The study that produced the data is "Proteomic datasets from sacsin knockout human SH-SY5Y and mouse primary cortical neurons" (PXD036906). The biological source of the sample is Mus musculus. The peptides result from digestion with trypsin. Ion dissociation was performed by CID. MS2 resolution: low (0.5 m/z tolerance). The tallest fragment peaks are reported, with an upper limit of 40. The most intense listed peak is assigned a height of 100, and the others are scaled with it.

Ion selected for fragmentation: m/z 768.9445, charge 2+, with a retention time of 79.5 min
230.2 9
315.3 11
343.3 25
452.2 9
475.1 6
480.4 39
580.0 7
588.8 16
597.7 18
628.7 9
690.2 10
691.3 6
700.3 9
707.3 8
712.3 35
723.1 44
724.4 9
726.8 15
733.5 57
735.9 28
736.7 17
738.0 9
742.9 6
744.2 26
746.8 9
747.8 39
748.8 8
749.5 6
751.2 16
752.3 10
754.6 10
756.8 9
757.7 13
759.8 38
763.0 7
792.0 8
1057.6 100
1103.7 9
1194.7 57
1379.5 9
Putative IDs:
- (tmt)-IHPQTIISGWR (good)
PTMs: a TMT 6/10/11-plex tag on the N-terminus
Monoisotopic mass: 1535.8775 Da
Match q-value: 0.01
Measured neutral mass: 1535.874 Da
Order not fixed by the main ion series: P3-R11
Peak assignments:
1057.6 → y9
1194.7 → y10
597.7 → y10²⁺
343.3 → b1
480.4 → b2
580.0 → b9-H2O²⁺
315.3 → a1
452.2 → a2
588.8 → y10-H2O²⁺ or b9²⁺
759.8 → precursor-H2O²⁺